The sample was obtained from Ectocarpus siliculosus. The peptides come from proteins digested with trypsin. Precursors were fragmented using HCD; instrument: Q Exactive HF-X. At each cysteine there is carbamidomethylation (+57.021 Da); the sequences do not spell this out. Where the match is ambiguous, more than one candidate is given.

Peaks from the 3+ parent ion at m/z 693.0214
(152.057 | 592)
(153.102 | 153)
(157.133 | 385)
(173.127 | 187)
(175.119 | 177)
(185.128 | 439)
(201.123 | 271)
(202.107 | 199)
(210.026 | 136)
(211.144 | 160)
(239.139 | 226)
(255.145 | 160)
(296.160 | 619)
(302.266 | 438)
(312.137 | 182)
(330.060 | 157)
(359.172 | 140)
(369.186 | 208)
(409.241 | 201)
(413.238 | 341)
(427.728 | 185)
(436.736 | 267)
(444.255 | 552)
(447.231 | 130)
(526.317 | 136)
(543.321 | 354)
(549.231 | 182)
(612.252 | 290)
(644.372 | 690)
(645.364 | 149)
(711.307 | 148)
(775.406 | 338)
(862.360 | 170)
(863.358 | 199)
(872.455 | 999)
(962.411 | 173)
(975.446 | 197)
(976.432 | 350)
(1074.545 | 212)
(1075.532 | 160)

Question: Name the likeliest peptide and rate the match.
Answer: AILDIFTQGDMPMTVATPR
Probability correct: 0.99
Lower-ranked matches: none

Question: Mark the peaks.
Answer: 872.46 -> y8; 644.37 -> y6; 444.26 -> y4; 185.13 -> b2; 157.13 -> a2; 543.32 -> y5; 413.24 -> b4; 775.41 -> y7; 201.12 -> internal TV; 436.74 -> y8^2; 1074.55 -> b10; 173.13 -> internal TV-CO; 427.73 -> y8-H2O^2; 175.12 -> y1; 255.15 -> y2-NH3; 526.32 -> b5

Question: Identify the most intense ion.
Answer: m/z 872.455, ion y8, the last 8 residues (PMTVATPR), charge 1+.

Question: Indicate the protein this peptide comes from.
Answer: Uncharacterized protein (Esi_0357_0021, D7FZ85), residues 224 to 242.

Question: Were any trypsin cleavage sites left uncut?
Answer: Zero.

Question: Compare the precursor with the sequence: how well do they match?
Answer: The mass error is +1.9 ppm, as the calculated m/z is 693.0201.